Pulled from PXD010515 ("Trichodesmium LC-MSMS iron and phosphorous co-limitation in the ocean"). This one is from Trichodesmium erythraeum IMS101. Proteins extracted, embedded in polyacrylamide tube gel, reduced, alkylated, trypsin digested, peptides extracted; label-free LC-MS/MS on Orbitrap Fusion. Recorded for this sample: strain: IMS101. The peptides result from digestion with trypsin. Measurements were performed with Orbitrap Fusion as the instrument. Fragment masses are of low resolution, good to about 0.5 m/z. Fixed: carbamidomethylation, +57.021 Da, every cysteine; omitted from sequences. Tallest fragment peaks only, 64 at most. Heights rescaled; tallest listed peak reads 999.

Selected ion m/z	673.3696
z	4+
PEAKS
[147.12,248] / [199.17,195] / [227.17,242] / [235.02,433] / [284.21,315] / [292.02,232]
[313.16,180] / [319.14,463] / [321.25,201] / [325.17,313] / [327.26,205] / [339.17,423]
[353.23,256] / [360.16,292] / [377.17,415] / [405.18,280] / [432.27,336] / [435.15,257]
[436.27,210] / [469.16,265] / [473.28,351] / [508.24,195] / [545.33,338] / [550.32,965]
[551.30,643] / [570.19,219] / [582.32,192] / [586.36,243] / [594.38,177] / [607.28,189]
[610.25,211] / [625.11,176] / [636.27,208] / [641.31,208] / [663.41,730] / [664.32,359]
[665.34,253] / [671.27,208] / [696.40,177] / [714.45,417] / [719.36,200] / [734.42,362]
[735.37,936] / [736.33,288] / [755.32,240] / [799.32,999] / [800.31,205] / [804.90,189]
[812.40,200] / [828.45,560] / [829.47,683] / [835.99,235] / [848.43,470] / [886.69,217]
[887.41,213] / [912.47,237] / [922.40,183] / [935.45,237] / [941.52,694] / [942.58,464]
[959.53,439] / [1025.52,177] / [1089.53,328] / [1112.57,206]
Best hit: KPIPNLANATSEDHILM(+15.99)GNLLLTAK (confidence 0.99)
Monoisotopic mass: 2689.4473 Da; Precursor error: +0.7 ppm; Share of listed intensity explained: 33%; Bond coverage: 13 of 24; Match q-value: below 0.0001; From protein: Histidine triad (HIT) protein (Tery_4764, Q10VK6); Taxon: Trichodesmium erythraeum; Observed mass: 2689.449 Da
Identified fragments: 550.32 b5; 663.41 b6; 829.47 y8; 848.43 b8; 319.14 y3; 339.17 b3; 714.45 y20 3+; 734.42 b7; 664.32 b6 iso1; 545.33 y5; 432.27 y4; 1089.53 y10; 147.12 y1; 835.99 y15 2+; 886.69 y16 2+; 812.40 y8-NH3; 922.40 b17-H2O 2+ or y17 2+